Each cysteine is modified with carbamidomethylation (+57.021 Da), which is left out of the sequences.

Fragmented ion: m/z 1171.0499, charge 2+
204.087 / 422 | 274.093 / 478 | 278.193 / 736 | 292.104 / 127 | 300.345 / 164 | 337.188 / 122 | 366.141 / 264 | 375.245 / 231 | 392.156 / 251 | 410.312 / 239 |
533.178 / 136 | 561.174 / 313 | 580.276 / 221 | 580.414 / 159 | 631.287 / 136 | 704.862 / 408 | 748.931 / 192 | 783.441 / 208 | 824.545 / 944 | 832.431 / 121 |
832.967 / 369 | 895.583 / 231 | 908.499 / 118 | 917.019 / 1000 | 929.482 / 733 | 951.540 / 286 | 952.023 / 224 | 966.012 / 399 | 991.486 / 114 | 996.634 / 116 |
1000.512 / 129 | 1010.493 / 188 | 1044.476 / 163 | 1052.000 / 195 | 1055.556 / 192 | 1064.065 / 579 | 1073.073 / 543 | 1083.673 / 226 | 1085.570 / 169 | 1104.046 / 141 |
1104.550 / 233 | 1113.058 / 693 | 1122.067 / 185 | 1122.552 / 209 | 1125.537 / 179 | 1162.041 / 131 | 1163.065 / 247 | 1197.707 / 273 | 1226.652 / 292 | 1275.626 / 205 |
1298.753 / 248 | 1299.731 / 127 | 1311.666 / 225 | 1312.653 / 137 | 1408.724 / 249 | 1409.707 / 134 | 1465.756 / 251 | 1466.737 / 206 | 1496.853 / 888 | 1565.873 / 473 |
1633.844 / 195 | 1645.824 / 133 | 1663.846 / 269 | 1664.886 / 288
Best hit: ENS[+79.9663]PAVS[+79.9663]PTTNSTAPFGLK[+4.0251]PR[+6.0201]
Conf.: 0.99
PTMs: phosphorylation on S3, phosphorylation on S7, a SILAC label on K19 and a heavy SILAC label on R21; Mass error: +2.3 ppm; Cleavages seen: 12 of 20; Protein match: Leucine-rich repeat and calponin homology domain-containing protein 1 (LRCH1, Q9Y2L9); Position in protein: 530-550; Species: Homo sapiens; Order not shown by the fragments: E1-S3, P4-V6, P8-T9, P15-F16, G17-L18, P20-R21
Fragment matches: 917.019 = y18-H3PO4^2+; 824.545 = y7; 1496.853 = y14; 278.193 = y2; 1565.873 = y15-H3PO4; 966.012 = y18^2+; 832.967 = y16-H3PO4^2+; 561.174 = b5-H2O; 1197.707 = y11; 1663.846 = y15; 1298.753 = y12; 410.312 = y3; 895.583 = y8; 1083.673 = y10; 580.276 = b6-H3PO4; 783.441 = y15-H3PO4^2+; 748.931 = y14^2+; 1122.067 = precursor-H3PO4^2+; 580.414 = y5; 1645.824 = y15-H2O; 1162.041 = precursor-H2O^2+; 1000.512 = y19-H3PO4^2+; 832.431 = y15^2+; 996.634 = y9

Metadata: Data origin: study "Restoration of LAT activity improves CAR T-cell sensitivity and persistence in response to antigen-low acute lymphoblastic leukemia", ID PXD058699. The sample is from Homo sapiens. Experimental condition: strain: Jurkat (CD22BBz CAR clone) co-incubated with NALM6; material: cells; time: 15 min co-incubation; extract: phosphopeptides (TiO2 and Fe-NTA enrichment); fraction: high pH fraction 11. Protein digestion was performed with trypsin. Data were collected with HCD fragmentation on Q Exactive HF-X.